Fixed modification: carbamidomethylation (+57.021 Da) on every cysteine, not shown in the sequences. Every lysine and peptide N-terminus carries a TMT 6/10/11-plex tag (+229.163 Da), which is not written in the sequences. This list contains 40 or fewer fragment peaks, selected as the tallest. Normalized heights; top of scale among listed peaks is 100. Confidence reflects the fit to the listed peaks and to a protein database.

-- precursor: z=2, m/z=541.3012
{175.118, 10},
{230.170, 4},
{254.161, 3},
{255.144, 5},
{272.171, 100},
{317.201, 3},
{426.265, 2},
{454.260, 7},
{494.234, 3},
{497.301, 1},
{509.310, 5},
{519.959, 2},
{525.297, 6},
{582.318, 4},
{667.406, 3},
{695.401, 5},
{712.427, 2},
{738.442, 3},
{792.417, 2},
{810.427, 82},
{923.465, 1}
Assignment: SHAGLDPR
Certainty: 0.99
Mods: only the fixed ones | Chemical formula: C43[13C]4H77N14[15N]O14 | Theoretical neutral mass: 1080.5879 Da | Mass error: -0.0 ppm | Cleavages seen: 7 of 7 | Source protein: Fatty acid synthase (FASN, A0ABI7YDG3) | Location: 2564-2571 | Taxon: Felis catus | Order not fixed by the main ion series: none
Marked peaks:
| m/z | ion |
|---|---|
| 175.118 | y1 |
| 230.170 | cleaved tag |
| 254.161 | y2-H2O |
| 255.144 | y2-NH3 |
| 272.171 | y2 |
| 317.201 | b1 |
| 426.265 | a2 |
| 454.260 | b2 |
| 497.301 | a3 |
| 525.297 | b3 |
| 582.318 | b4 |
| 667.406 | a5 |
| 695.401 | b5 |
| 792.417 | b6-H2O |
| 810.427 | b6 |

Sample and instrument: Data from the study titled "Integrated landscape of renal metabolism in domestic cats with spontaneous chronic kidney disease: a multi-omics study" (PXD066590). Organism(s): Felis catus. Sample conditions: material: kidney cortex. Proteins were subjected to digestion with trypsin. The measurements were made on Orbitrap Fusion Lumos.